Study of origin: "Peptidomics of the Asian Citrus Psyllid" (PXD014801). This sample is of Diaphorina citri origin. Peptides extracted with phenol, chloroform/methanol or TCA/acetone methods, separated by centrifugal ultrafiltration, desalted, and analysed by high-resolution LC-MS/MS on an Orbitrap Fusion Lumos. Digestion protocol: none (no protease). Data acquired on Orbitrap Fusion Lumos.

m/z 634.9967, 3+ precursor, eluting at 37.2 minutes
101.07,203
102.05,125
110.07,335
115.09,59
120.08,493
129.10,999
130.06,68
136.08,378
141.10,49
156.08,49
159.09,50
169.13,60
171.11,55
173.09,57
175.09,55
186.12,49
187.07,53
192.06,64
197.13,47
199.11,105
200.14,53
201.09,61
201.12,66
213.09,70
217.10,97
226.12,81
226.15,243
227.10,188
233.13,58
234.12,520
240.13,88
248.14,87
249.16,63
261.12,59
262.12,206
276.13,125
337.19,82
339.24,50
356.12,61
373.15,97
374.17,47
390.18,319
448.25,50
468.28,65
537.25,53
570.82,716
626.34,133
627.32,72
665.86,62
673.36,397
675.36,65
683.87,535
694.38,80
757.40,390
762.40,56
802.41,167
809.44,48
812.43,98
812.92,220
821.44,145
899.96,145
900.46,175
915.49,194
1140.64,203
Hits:
1. NFQFPEPKIEPQVSRS, 99%
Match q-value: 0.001 | From protein: ATP synthase-coupling factor 6, mitochondrial (LOC103507338, A0A1S3CXW6) | Species: Diaphorina citri | Stretches of unproven order: N1-F2, P5-E6, P7-K8, P11-Q12, V13-S16
Matched peaks: 101.07 = immonium Q | 102.05 = immonium E | 120.08 = immonium F | 199.11 = internal PE-CO | 226.12 = internal PQ | 226.15 = internal PK | 227.10 = internal PE | 234.12 = a(2) | 248.14 = internal FQ-CO | 262.12 = b(2) | 276.13 = internal FQ | 337.19 = y(6)²⁺ | 339.24 = internal PKI | 373.15 = b(3)-NH3 | 390.18 = b(3) | 448.25 = y(4) | 468.28 = internal EPKI | 537.25 = b(4) | 570.82 = y(10)²⁺ | 626.34 = y(11)-H2O²⁺ | 673.36 = y(6) | 675.36 = y(12)-NH3²⁺ | 683.87 = y(12)²⁺ | 694.38 = internal PEPKIE | 757.40 = y(13)²⁺ | 802.41 = y(7) | 812.43 = y(14)-H2O²⁺ | 812.92 = y(14)-NH3²⁺ | 821.44 = y(14)²⁺ | 915.49 = y(8) | 1140.64 = y(10)